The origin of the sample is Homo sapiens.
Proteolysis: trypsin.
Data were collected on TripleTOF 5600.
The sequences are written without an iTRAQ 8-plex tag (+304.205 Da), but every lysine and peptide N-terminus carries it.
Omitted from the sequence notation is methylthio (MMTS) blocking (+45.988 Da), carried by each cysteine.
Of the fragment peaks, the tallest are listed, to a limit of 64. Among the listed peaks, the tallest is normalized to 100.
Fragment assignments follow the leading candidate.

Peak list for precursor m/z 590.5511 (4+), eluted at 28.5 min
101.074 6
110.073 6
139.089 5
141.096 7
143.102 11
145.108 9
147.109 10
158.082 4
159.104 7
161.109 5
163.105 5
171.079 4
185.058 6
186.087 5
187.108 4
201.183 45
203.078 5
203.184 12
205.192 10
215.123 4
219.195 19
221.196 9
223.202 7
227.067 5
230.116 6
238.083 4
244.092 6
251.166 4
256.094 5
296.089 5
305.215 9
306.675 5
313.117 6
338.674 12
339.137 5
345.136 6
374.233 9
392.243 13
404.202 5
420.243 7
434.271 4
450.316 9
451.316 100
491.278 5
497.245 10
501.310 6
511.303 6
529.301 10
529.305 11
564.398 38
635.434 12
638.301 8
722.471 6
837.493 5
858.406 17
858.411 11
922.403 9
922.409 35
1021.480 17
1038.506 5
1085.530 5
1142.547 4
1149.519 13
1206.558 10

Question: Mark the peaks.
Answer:
y1	451.316
y2	564.398
y3	635.434
y4	722.471
y5	837.493
b1	392.243
b2	529.305
b3++	338.674
b5	922.409
b6	1021.480
b7	1149.519
b8	1206.558
b2-H2O	511.303
b5-CH4SO	858.406
b7-CH4SO	1085.530
b8-CH4SO	1142.547
b9-H2O++	638.301
a2	501.310
int(QG)	186.087
int(QD)	244.092
imm(H)	110.073

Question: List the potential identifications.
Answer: SHM[+15.9949]MDVQGSTQDSAIK
Match probability: 85%
Alternative assignments: SHMM[+15.9949]DVQGSTQDSAIK, 10%
The fragments leave the site open.

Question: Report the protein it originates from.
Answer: Protein disulfide-isomerase A4 (PDIA4, P13667), residues 371 to 386.

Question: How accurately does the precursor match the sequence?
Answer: Calculated m/z: 590.5515; error: -0.7 ppm.